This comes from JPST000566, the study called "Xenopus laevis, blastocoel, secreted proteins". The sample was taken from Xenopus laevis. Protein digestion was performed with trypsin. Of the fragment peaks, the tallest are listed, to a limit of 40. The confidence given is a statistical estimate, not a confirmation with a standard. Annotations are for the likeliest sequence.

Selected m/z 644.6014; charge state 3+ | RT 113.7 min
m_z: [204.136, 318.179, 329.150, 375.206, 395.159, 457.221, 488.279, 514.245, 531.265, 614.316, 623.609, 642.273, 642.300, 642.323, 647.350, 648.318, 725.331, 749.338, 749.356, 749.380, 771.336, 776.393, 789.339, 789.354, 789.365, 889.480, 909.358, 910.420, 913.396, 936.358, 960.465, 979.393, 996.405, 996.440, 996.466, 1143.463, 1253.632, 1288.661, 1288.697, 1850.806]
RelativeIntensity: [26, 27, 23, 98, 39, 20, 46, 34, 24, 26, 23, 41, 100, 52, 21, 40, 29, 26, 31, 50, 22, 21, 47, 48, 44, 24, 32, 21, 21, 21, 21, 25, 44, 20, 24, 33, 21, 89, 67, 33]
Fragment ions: [(642.300, "b6"), (375.206, "y4"), (789.339, "b7"), (488.279, "y5"), (648.318, "y6"), (395.159, "b7^2"), (514.245, "b5"), (1143.463, "y10"), (909.358, "y8"), (749.356, "y7"), (725.331, "b7-64"), (318.179, "y3"), (204.136, "y2"), (979.393, "y9-17"), (771.336, "b7-18"), (936.358, "b8"), (457.221, "b4"), (996.440, "y9")]
Proposed peptide: RGENGQM[+15.9949]M[+15.9949]SC[+57.0215]TC[+57.0215]LGNGK
Conf.: 0.99
Chemical formula: C71H122N26O29S4
Theoretical neutral mass: 1930.7754 Da
Intensity explained: 47%
Backbone bonds with an ion: 12 of 16